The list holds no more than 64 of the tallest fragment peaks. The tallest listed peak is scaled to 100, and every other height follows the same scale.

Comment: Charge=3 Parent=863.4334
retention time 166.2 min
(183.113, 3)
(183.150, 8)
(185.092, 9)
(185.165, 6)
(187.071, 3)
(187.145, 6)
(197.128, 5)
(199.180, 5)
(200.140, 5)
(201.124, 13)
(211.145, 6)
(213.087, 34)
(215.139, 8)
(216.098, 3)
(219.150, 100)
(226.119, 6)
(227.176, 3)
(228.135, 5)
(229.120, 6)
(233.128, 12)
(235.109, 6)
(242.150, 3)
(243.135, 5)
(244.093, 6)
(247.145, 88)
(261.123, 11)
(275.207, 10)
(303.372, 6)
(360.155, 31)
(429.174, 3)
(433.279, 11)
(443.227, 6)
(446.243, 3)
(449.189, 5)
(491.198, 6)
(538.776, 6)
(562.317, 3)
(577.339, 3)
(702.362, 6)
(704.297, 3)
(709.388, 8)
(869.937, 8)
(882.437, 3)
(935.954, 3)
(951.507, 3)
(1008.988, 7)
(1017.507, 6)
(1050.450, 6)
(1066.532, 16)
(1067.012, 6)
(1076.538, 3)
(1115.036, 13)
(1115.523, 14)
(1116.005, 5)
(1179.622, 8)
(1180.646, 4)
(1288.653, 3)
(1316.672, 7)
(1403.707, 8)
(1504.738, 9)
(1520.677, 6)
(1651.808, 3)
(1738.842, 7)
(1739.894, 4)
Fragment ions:
275.207	y2 +KK
433.279	y4 +SA
562.317	y5 +E
709.388	y6 +F
951.507	y8 +EL
1066.532	y9 +D
1179.622	y10 +I
1316.672	y11 +H
1403.707	y12 +S
702.362	y12++
1504.738	y13 +T
1651.808	y14 +F
1738.842	y15 +S
869.937	y15++
1008.988	y17++ +FM
1115.036	y19++ +PD
247.145	b2 +FV
219.150	a2
183.150	internal IP-CO
185.092	internal PD-CO
200.140	internal AK
201.124	internal ID-CO
211.145	internal IP
213.087	internal PD
215.139	internal EL-CO
229.120	internal ID
235.109	internal SF
243.135	internal EL
360.155	internal PDF
491.198	internal PDFM
Likeliest peptide: FVIPDFMSFTSHIDELFESAKK
Conf.: 0.99
Other candidates: n/a
Modifications: none
Theoretical neutral mass: 2587.2669 Da
Precursor mass error: +4.4 ppm
Protein match: glutaminase (GLS, A0ABI7ZHV7)
Protein's organism: Felis catus

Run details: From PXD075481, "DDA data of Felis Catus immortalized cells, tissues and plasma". Material from Felis catus was analysed. Sample conditions: material: brain tissue; health: healthy. Protein digestion was performed with trypsin. Instrument: Q Exactive HF; fragmentation: HCD.